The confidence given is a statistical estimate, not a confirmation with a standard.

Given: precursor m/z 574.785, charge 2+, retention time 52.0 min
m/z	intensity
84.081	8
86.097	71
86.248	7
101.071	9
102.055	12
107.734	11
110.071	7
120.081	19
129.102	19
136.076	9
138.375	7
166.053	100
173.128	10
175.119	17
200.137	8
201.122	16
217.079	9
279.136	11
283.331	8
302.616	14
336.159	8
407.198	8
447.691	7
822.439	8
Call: LSENLNAAGLM[+15.9949]
Estimated probability: 99%
Monoisotopic mass: 1147.5543 Da
Share of listed intensity explained: 61%
Bond coverage: 5 of 10
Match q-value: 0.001
Measured neutral mass: 1147.555 Da
Residues the ladder does not order: L1-S2, E3-A7
Peak identities: 166.053 (y1); 279.136 (y2); 336.159 (y3); 407.198 (y4); 201.122 (b2); 173.128 (a2); 217.079 (internal-SE); 86.097 (Imm-L/I); 102.055 (Imm-E)

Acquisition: Sampled organism(s): Aspergillus brasiliensis CBS 101740. Proteins briefly migrated in SDS-PAGE, excised as a single band, cysteines alkylated, trypsin digested; label-free LC-MS/MS on a Q Exactive HF. Sample conditions: strain: CBS 101740; material: conidia; treatment: untreated control; dose: 0 J/cm2. Proteolysis was carried out with trypsin. The instrument used was Q Exactive HF.